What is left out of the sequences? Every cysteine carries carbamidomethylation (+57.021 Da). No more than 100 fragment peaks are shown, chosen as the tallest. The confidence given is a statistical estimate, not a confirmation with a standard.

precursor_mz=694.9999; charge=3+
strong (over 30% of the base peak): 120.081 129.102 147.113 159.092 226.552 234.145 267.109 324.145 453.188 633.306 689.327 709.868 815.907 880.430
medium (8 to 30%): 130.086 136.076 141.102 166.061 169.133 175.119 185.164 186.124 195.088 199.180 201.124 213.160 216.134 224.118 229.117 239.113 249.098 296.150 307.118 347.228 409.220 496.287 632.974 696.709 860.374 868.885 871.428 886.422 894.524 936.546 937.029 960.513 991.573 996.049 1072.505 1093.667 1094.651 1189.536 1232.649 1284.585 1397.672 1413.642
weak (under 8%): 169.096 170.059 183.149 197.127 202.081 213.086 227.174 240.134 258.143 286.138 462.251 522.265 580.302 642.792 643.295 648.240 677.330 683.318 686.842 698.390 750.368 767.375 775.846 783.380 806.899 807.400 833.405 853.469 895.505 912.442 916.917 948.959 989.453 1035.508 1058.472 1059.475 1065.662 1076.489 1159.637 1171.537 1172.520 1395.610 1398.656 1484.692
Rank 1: WHEPDWGVSREELDLSK, confident
PTMs: none
Monoisotopic mass: 2081.9807 Da
Mass error: -1.3 ppm
Share of listed intensity explained: 56%
Backbone bonds with an ion: 10 of 16
Neutral mass: 2081.978 Da
Order not shown by the fragments: G7-L13
Peak labels: {"147.11": "y1", "234.15": "y2", "347.23": "y3", "462.25": "y4", "1232.65": "y11", "709.87": "y12²⁺", "767.38": "y13²⁺", "815.91": "y14²⁺", "880.43": "y15²⁺", "948.96": "y16²⁺", "632.97": "y16³⁺", "324.15": "b2", "453.19": "b3", "868.89": "b14²⁺", "129.10": "y1-H2O", "130.09": "y1-NH3", "216.13": "y2-H2O", "806.90": "y14-H2O²⁺", "807.40": "y14-NH3²⁺", "871.43": "y15-H2O²⁺", "860.37": "b14-NH3²⁺", "916.92": "b15-NH3²⁺", "296.15": "a2", "689.33": "p-NH3³⁺", "201.12": "internal LS", "213.09": "internal PD", "229.12": "internal LD", "239.11": "internal HE-CO", "249.10": "internal HE-H2O", "267.11": "internal HE", "159.09": "imm(W)", "633.31": "y16³⁺ iso1"}

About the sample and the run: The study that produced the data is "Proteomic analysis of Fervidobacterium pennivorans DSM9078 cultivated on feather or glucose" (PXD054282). Biological source: Fervidobacterium pennivorans DSM 9078. Recorded for this sample: strain: DSM 9078; genome: CP003260. Digestion protease: trypsin. Acquired on Orbitrap Exploris 480.